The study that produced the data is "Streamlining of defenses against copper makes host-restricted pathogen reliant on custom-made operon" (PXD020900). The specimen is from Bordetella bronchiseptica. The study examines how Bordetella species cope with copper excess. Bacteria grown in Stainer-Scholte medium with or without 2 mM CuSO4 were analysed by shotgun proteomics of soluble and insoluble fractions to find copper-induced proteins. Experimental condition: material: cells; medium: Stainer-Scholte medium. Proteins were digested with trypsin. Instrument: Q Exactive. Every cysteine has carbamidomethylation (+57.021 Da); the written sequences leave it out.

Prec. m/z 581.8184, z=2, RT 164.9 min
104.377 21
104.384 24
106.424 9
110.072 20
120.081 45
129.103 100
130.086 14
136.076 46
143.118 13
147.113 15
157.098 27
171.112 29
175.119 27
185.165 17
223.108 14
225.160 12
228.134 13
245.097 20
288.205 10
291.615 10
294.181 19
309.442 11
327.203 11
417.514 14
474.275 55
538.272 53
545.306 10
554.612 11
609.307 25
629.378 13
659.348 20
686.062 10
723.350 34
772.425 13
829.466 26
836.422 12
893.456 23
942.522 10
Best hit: GVLGLNAPM[+15.9949]FK 99%
Modified residues: oxidation on M9
Precursor mass error: +0.5 ppm
Explained intensity: 62%
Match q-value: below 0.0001
Protein match: Ribonucleoside-diphosphate reductase subunit beta (L490_4200, A0ABR4RJ56)
Species: Bordetella bronchiseptica
Observed mass: 1161.622 Da
Order not fixed by the main ion series: G1-V2, P8-M9
What each peak is: y1 at 147.113; y2 at 294.181; y4 at 538.272; y5 at 609.307; y6 at 723.350; y8 at 893.456; b2 at 157.098; b4 at 327.203; y1-NH3 at 130.086; y4-CH4SO at 474.275; y5-CH4SO at 545.306; y6-CH4SO at 659.348; a2 at 129.103; LG-CO internal at 143.118; LG internal at 171.112; LN internal at 228.134; PM[+15.9949] internal at 245.097; Imm-F at 120.081